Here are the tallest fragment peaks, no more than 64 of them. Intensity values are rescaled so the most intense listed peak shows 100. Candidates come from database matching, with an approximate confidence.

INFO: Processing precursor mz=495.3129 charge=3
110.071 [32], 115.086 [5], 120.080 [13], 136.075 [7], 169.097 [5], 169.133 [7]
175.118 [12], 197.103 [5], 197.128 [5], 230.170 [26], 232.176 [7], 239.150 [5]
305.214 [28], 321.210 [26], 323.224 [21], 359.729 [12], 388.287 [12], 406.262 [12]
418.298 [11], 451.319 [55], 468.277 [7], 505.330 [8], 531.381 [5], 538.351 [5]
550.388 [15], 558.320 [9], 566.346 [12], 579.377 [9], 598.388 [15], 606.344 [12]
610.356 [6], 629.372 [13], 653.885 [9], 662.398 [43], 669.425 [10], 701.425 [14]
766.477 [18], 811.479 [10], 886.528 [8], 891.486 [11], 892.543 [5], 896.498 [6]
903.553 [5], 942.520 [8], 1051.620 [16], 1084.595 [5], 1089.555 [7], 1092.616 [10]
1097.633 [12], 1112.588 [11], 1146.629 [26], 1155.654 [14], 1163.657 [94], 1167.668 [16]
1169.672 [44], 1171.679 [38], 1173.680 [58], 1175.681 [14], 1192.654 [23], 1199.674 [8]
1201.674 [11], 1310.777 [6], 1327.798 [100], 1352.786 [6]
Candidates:
1. [+304.2071]-TVGRPAFK[+304.2071] (confidence 99%)
Modifications: a TMTpro tag on the N-terminus and a TMTpro tag on K8 | Formula: C56[13C]14H116N14[15N]4O16 | Calculated mass: 1482.9168 Da | Error: +0.1 ppm | Share of listed intensity explained: 17% | Cleavages seen: 6 of 7 | Order not fixed by the main ion series: G3-R4
Annotated peaks: 120.080 is immonium F; 305.214 is whole tag; 359.729 is b4^2+; 406.262 is b1; 451.319 is y1; 505.330 is b2; 598.388 is y2; 669.425 is y3; 701.425 is b4-NH3; 766.477 is y4

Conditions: Sample organism: Mus musculus. Recorded for this sample: material: chondrocytes; extract: total protein (unenriched); fraction: 05. The digesting enzyme was trypsin. Instrument: Orbitrap Fusion Lumos.